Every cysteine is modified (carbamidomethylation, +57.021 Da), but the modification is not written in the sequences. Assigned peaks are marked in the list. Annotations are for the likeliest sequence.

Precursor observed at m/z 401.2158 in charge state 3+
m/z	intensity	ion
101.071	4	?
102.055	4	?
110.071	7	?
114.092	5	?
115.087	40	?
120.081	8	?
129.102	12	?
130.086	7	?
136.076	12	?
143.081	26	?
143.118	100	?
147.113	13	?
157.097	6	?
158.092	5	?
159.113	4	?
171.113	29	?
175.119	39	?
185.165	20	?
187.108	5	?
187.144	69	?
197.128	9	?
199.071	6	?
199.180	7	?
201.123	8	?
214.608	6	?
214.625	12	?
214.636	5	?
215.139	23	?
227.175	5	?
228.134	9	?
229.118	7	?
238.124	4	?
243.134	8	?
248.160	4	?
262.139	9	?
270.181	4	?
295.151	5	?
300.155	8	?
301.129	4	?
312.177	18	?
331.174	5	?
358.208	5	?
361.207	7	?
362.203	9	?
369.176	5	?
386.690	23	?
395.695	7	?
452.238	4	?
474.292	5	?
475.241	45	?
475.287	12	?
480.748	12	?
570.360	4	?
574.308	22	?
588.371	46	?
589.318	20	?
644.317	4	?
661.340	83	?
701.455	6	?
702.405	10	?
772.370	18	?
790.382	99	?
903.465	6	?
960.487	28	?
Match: unknown

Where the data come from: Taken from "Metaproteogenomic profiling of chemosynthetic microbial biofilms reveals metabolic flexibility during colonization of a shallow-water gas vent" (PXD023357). Recorded for this sample: organism: microbial mat metagenome (Epsilon- and Gammaproteobacteria); material: filamentous microbial biofilm; setting: shallow-water marine gas vent, about 3 m depth; extract: total protein, Laemmli buffer and urea, in-gel trypsin digest; method: label-free nanoLC-MS/MS, C18, Q Exactive HF, data-dependent acquisition. The proteins were cleaved with trypsin.